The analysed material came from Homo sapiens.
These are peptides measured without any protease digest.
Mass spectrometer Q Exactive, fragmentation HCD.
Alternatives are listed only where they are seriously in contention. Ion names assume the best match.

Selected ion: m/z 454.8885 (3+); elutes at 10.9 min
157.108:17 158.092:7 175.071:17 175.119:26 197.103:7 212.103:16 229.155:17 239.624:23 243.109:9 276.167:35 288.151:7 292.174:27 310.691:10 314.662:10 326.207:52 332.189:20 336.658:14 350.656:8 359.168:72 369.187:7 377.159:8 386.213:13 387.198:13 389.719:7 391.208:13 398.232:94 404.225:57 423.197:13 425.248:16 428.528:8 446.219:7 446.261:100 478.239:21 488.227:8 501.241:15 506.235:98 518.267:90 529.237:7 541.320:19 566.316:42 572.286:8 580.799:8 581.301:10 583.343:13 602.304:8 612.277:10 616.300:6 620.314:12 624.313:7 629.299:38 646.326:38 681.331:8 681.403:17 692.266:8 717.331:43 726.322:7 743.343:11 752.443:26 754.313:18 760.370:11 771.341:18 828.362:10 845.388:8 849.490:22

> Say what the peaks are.
506.235 b4, 518.267 y4, 359.168 b3, 404.225 y3, 717.331 b6, 646.326 y5, 629.299 y5-NH3, 276.167 y2, 175.119 y1, 478.239 a4, 175.071 a2, 157.108 y1-H2O, 212.103 int PN, 501.241 y4-NH3, 391.208 int SRF, 423.197 b7^2+, 387.198 y3-NH3, 386.213 y3-H2O, 760.370 y6, 743.343 y6-NH3, 314.662 y5-H2O^2+, 828.362 b7-NH3, 581.301 y9^2+ iso1, 243.109 int NQ, 572.286 y9-NH3^2+, 350.656 b6-NH3^2+, 580.799 y9^2+, 845.388 b7, 488.227 b4-H2O, 624.313 y10^2+, 158.092 y1-NH3

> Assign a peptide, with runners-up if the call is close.
DSRFPNQNQTR
Probability correct: 99%
Close rivals: nothing close

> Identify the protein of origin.
Cytochrome c oxidase subunit 6B1 (COX6B1, P14854), residues 18 to 28.